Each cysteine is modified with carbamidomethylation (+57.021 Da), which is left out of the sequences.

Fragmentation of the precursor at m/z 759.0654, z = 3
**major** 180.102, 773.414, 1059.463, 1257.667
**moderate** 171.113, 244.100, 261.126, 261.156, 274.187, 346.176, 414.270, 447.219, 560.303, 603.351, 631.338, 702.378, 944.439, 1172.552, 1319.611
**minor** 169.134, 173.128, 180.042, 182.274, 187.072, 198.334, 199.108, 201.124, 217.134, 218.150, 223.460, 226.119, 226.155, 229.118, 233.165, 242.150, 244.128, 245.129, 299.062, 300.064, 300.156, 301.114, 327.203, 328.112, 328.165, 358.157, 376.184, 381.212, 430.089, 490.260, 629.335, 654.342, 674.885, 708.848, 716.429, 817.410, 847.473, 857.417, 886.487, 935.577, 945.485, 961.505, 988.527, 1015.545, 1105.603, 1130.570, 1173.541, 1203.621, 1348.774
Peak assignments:
- b2, 187.07
- y2-NH3, 244.13
- y2, 261.16
- b3, 300.16
- int(ADN), 301.11
- int(LAAA), 327.20
- y3, 376.18
- y4, 447.22
- y5, 560.30
- y6, 631.34
- b6, 654.34
- y7, 702.38
- y8, 773.41
- b7, 817.41
- y9, 886.49
- y18++, 988.53
- y10, 1015.55
- y11, 1130.57
Sequences that fit: {"ADLPKEYKSIDELAAAIADNK": "99%"}
Mods: none; Precursor error: +0.0 ppm; Backbone bonds with an ion: 14 of 20; Measured neutral mass: 2274.174 Da; Residues the ladder does not order: A1-D2, P4-E6, K8-I10, N20-K21

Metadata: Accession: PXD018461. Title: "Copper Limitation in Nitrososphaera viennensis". The specimen is from Nitrososphaera viennensis EN76. The study examines how the soil ammonia-oxidizing archaeon Nitrososphaera viennensis responds to copper limitation induced by the chelator TETA. Transcriptomics compared copper-limited and copper-replete cultures. Proteomics covered only two copper-limited cultures harvested on day 13, with no control proteomes. Recorded for this sample: strain: EN76; material: cells; treatment: copper limitation (TETA chelator); time: 13 days; extract: TRIzol protein extract. The proteins were cleaved with trypsin. Measured on Q Exactive Plus. Where isotope peaks gave a fragment's charge, it was converted to its singly charged m/z.